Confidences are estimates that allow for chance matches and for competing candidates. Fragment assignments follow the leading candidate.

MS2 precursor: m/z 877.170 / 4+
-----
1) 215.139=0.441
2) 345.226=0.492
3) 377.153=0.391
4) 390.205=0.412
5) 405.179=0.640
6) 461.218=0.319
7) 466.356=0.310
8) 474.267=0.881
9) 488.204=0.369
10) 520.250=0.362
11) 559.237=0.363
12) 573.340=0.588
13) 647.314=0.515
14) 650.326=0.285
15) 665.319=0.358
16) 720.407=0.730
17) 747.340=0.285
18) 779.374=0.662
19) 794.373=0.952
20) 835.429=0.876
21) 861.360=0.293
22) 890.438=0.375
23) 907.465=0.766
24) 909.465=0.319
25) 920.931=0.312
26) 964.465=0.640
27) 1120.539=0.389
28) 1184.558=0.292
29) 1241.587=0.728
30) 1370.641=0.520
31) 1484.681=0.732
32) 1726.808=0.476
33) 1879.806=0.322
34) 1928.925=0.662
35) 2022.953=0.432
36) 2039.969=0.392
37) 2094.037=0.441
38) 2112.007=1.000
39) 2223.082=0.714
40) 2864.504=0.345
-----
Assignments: 345.226 y3 +GLR | 474.267 y4 +E | 573.340 y5 +V | 720.407 y6 +F | 835.429 y7 +D | 964.465 y8 +E | 1184.558 y10 +GY | 1241.587 y11 +G | 1484.681 y13 +DQ | 1726.808 y15 +NK | 920.931 y16^2 +N | 2112.007 y19 +AIS | 1120.539 y20^2 +Q | 390.205 b3 +IEF | 647.314 b5 +EQ | 794.373 b6 +F | 907.465 b7 +L | 2022.953 y18-H2O | 890.438 b7-NH3 | 215.139 a2 | 405.179 internal FEQ | 488.204 internal PMMQ | 559.237 internal PMMQA
Candidate peptides:
* IEFEQFLPMMQAISNNKDQGGYEDFVEGLR	99%
Formula: C155H233N39O50S2; Intensity explained: 66%; Cleavages seen: 17 of 29; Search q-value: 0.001; Order taken from the database: I1-F3, E4-Q5, P8-M10, A12-S14, N16-K17, D18-Q19, G21-Y22, G28-R30

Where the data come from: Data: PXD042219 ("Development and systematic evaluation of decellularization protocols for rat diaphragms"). The sample comes from Rattus norvegicus. The digestion used trypsin. Instrument: impact II.